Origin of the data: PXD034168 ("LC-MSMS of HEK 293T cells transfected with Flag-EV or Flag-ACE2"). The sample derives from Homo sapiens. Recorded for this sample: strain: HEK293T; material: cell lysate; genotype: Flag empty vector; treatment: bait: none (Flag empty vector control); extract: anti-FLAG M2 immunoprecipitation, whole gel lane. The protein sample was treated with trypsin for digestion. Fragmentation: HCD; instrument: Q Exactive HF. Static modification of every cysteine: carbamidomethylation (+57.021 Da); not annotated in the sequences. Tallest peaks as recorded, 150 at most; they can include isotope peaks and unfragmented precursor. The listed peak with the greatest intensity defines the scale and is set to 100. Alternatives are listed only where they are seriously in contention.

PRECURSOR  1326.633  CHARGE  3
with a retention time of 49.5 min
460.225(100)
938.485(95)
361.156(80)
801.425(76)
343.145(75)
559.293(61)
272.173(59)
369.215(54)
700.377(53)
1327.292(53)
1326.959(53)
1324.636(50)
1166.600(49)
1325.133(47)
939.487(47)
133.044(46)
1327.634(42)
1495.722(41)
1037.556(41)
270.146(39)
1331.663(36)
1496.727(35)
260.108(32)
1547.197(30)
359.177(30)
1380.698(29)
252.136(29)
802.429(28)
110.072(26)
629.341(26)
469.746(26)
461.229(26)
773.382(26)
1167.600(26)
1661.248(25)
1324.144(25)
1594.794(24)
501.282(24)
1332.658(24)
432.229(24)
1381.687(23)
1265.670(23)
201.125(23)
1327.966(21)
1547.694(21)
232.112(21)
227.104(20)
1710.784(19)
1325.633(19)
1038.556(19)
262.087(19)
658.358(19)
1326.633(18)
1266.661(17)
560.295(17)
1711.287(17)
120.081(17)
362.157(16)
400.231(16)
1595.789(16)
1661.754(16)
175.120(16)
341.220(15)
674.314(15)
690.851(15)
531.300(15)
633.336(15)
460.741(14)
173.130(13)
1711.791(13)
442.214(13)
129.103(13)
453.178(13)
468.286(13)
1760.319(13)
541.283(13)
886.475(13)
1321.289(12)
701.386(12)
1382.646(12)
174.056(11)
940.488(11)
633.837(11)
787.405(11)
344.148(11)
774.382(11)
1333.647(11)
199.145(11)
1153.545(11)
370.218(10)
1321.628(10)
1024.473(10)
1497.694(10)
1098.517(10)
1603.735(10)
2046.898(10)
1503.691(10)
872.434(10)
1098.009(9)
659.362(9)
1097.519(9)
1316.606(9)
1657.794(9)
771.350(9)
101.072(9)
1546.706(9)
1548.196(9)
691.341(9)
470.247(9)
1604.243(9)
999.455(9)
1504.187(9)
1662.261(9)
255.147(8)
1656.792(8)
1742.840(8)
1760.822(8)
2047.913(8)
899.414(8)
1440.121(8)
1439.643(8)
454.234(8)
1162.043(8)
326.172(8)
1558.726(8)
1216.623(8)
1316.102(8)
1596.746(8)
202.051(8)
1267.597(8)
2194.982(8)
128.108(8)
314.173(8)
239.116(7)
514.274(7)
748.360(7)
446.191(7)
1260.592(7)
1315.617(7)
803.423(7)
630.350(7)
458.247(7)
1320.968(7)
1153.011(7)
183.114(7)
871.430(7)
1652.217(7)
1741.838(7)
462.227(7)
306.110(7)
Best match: VTCVVVDISKDDPEVQFSW(diox)FVDDVEVHTAQTQPR (confidence 0.85)
Precursor neutral mass: 3976.877 Da | Order not shown by the fragments: V1-T2, S9-D11, P13-Q16, F17-W19
Ion assignments:
  101.072 imm Q
  110.072 imm H
  120.081 imm F
  133.044 imm C(cam)
  173.130 a2
  175.120 y1
  183.114 b2-H2O
  199.145 int. VV
  201.125 b2
  227.104 int. PE
  232.112 int. CV-CO
  239.116 int. HT
  255.147 y2-NH3
  260.108 int. CV
  262.087 int. TC
  272.173 y2
  306.110 int. SW(diox)
  314.173 int. VVD
  326.172 int. PEV
  343.145 b3-H2O
  344.148 int. DVE
  359.177 int. CVV
  361.156 b3
  362.157 b3 M+1
  400.231 y3
  432.229 a4
  442.214 b4-H2O
  446.191 int. SKDD
  453.178 int. FSW(diox)
  454.234 int. PEVQ
  458.247 int. CVVV
  460.225 b4
  460.741 y8-H2O++
  461.229 b4 M+1
  469.746 y8++
  470.247 y8++ M+1
  501.282 y4
  531.300 a5
  541.283 b5-H2O
  559.293 b5
  560.295 b5 M+1
  629.341 y5
  630.350 y5 M+1
  633.336 y11++
  633.837 y11++ M+1
  658.358 b6
  659.362 b6 M+1
  690.851 y12++
  700.377 y6
  701.386 y6 M+1
  748.360 y13++
  773.382 b7
  774.382 b7 M+1
  801.425 y7
  802.429 y7 M+1
  871.430 y15++
  886.475 b8
  938.485 y8
  939.487 y8 M+1
  940.488 y8 M+2
  1037.556 y9
  1038.556 y9 M+1
  1097.519 y18++
  1166.600 y10
  1167.600 y10 M+1
  1216.623 b11
  1265.670 y11
  1315.617 y22-NH3++
  1320.968 precursor-NH3+++
  1324.144 y22++
  1324.636 y22++ M+1
  1325.133 y22++ M+2
  1325.633 y22++ M+3
  1326.633 precursor+++
  1326.959 precursor+++ M+1
  1327.292 precursor+++ M+2
  1327.634 precursor+++ M+3
  1331.663 b12
  1332.658 b12 M+1
  1380.698 y12
  1495.722 y13
  1496.727 y13 M+1
  1594.794 y14
  1595.789 y14 M+1